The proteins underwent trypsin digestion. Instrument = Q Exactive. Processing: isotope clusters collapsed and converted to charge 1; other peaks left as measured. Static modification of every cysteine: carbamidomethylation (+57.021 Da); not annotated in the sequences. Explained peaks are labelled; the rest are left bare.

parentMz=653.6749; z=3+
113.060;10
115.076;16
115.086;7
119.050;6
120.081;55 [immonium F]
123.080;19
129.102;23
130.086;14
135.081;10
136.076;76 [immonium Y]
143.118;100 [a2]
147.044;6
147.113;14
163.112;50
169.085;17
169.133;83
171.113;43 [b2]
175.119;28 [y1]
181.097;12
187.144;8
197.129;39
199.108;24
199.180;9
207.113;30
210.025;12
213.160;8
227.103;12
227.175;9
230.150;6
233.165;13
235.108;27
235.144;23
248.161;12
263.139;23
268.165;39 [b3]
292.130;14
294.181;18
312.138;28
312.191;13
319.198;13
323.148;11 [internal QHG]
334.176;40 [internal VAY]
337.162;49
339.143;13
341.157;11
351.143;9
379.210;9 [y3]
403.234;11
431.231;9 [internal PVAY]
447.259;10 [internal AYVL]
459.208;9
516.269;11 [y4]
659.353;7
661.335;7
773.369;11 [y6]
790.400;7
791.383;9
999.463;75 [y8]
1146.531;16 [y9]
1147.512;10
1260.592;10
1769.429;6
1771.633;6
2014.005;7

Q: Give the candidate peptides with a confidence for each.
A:
1. GLPVAYVLFPEEQHGFR, probability 0.99

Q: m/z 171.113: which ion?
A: m/z 171.113 is b2: the first 2 residues (GL), charge 1+.

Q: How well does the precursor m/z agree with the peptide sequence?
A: With a calculated m/z of 653.6756, the error comes to -1.1 ppm.